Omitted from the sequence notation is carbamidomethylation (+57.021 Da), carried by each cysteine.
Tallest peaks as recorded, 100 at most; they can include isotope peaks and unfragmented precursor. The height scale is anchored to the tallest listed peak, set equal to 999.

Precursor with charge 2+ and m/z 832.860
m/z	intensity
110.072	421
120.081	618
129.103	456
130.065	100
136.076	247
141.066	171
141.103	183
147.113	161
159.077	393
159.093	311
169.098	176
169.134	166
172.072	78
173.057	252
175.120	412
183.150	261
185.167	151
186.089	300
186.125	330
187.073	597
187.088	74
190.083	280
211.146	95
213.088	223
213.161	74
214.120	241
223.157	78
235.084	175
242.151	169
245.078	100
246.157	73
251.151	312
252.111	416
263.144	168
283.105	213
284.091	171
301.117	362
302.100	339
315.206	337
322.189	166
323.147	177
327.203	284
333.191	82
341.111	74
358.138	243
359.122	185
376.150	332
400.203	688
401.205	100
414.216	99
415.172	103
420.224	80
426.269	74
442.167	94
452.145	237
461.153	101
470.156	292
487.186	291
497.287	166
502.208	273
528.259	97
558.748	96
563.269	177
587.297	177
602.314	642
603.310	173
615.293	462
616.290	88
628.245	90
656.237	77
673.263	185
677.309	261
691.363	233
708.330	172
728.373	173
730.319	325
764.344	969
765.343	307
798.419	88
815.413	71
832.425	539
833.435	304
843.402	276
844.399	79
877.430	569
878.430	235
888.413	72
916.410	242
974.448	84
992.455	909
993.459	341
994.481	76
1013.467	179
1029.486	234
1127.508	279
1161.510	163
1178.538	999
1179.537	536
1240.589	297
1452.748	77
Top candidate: GEDGQWDLSNYHLM
Posterior probability: 0.99
Theoretical neutral mass: 1663.6937 Da
Intensity explained: 44%
Backbone bonds with an ion: 11 of 13
Protein match: C-Jun-amino-terminal kinase-interacting protein 3 (MAPK8IP3, Q9UPT6)
Position in protein: 1027-1040
Neutral mass: 1663.705 Da
Residues the ladder does not order: G1-E2, L13-M14
Fragment matches: 1178.538 = y9 | 764.344 = y6 | 992.455 = y8 | 400.203 = y3 | 187.073 = b2 | 877.430 = y7 | 1179.537 = y9 isotope | 110.072 = H immonium | 159.077 = a2 | 301.117 = internal DGQ | 993.459 = y8 isotope | 302.100 = b3 | 159.093 = W immonium | 765.343 = y6 isotope | 470.156 = b5-NH3 | 487.186 = b5 | 502.208 = internal SNYH | 677.309 = y5 | 136.076 = Y immonium | 878.430 = y7 isotope | 359.122 = b4 | 673.263 = b6 | 563.269 = y4 | 284.091 = b3-H2O | 263.144 = y2 | 1161.510 = y9-NH3 | 415.172 = internal NYH | 401.205 = y3 isotope | 414.216 = internal YHL | 528.259 = internal NYHL | 974.448 = y8-H2O | 656.237 = b6-NH3 | 341.111 = b4-H2O

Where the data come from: Organism(s): Homo sapiens. Peptide fragmentation: HCD.